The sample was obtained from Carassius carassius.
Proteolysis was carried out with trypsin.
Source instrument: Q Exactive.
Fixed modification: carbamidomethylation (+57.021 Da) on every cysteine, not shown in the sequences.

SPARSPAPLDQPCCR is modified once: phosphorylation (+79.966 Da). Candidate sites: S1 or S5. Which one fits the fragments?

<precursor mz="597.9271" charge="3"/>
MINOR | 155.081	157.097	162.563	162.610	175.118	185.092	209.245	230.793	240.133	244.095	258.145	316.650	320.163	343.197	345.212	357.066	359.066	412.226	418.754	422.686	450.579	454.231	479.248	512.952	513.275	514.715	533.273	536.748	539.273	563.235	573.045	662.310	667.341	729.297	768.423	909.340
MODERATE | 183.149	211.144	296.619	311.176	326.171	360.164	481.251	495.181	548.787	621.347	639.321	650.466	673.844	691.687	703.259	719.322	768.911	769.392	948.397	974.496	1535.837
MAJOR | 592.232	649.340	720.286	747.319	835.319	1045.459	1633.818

Localization to S5 is in line with b2 at 185.092 and b4 at 412.226; localization to S1 is not. site: S5 | peptide: SPARS(ph)PAPLDQPCCR.

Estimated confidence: 0.95
Assigned peaks: y1 175.118, y3 495.181, y4 592.232, y4²⁺ 296.619, y5 720.286, y6 835.319, y7 948.397, y8 1045.459, b2 185.092, b4 412.226, b7 747.319, b8²⁺ 422.686, b10²⁺ 536.748, y5-NH3 703.259, y8-NH3²⁺ 514.715, b5-H3PO4 481.251, b7-H3PO4 649.340, b7-H2O 729.297, b10-H3PO4 974.496, a2 157.097, a7 719.322, internal PL-CO 183.149, internal PL 211.144, internal PLD 326.171, internal PLDQ 454.231